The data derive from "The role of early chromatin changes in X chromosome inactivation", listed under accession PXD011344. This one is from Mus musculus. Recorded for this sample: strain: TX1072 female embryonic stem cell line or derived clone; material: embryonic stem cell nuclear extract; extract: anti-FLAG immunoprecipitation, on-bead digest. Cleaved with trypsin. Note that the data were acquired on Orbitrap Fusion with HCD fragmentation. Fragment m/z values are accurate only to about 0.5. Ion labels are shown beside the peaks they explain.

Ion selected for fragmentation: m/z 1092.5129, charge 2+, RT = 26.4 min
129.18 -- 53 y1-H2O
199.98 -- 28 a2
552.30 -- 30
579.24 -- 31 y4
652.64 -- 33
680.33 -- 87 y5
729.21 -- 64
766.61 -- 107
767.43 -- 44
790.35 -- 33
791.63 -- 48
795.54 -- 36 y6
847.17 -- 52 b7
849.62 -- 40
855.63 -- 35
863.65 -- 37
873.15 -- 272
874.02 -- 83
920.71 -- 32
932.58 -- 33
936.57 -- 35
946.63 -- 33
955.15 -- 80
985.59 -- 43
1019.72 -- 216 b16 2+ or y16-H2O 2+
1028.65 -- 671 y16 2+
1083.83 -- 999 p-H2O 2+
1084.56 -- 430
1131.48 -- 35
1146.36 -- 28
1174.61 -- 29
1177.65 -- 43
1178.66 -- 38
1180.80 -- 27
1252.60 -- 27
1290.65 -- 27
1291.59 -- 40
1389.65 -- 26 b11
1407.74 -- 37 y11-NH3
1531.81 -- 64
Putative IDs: {"QVTNMWSEQERDTFREK": 0.90}
Chemical formula: C92H142N28O32S
Precursor error: +2.1 ppm
Bond coverage: 5 of 16
Protein's organism: Mus musculus
Measured neutral mass: 2183.011 Da
Residues the ladder does not order: V2-S7, E8-R11, F14-K17